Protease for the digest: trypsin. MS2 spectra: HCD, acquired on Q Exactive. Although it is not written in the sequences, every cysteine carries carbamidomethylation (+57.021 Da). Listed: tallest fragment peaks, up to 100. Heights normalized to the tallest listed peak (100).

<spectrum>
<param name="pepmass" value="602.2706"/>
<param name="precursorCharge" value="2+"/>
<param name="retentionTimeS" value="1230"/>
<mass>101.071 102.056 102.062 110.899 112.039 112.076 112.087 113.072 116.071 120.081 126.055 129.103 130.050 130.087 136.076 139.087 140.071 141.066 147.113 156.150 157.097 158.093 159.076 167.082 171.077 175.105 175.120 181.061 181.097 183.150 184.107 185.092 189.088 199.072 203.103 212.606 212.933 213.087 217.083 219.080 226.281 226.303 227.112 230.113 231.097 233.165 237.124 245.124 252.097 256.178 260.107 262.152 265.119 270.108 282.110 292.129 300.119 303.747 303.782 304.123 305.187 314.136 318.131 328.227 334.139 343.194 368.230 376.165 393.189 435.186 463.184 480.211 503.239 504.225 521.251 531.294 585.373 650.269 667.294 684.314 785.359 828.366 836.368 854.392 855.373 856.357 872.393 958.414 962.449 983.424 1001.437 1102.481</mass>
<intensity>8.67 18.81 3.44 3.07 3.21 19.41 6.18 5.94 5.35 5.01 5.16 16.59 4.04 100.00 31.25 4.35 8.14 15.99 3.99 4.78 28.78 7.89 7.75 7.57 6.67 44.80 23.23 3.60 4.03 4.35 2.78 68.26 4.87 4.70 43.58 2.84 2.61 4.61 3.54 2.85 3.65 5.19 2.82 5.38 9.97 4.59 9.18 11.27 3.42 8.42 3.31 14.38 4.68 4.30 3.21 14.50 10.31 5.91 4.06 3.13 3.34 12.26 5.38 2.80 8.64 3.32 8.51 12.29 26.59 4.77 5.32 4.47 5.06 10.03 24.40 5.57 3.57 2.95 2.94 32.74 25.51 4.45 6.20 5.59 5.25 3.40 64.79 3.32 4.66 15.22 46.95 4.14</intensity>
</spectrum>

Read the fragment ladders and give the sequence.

The precursor, m/z 602.2706 with charge state 2+, has neutral mass 1202.527 Da.

In the y series, reading runs from the C-terminus and begins at water plus a proton (19.018):
y1 175.120: +156.102 = R
y2 262.152: +87.032 = S
y3 393.189: +131.037 = M
y4 521.251: +128.062 = Q
y5 684.314: +163.063 = Y
y6 785.359: +101.045 = T
y7 872.393: +87.034 = S
y8 1001.437: +129.044 = E
y9 1102.481: +101.044 = T
From the last y ion up to MH+: 101.05 = T

The assignment is TTESTYQMSR, and calculation gives its mass as 1202.524 Da.

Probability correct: 99%
Matched peaks: 175.120 y1; 262.152 y2; 393.189 y3; 521.251 y4; 684.314 y5; 785.359 y6; 872.393 y7; 1001.437 y8; 1102.481 y9; 203.103 b2; 158.093 y1-NH3; 245.124 y2-NH3; 376.165 y3-NH3; 503.239 y4-H2O; 504.225 y4-NH3; 667.294 y5-NH3; 854.392 y7-H2O; 855.373 y7-NH3; 983.424 y8-H2O; 185.092 b2-H2O; 314.136 b3-H2O; 175.105 a2; 171.077 int(ST-H2O); 189.088 int(ST); 199.072 int(ES-H2O); 213.087 int(TE-H2O); 217.083 int(ES); 219.080 int(MS); 231.097 int(TE); 237.124 int(TY-CO); 260.107 int(QM); 265.119 int(TY); 292.129 int(YQ); 300.119 int(TES-H2O); 318.131 int(TES); 480.211 int(STYQ); 101.071 Q immonium; 102.056 E immonium; 112.087 R-NH3 immonium; 136.076 Y immonium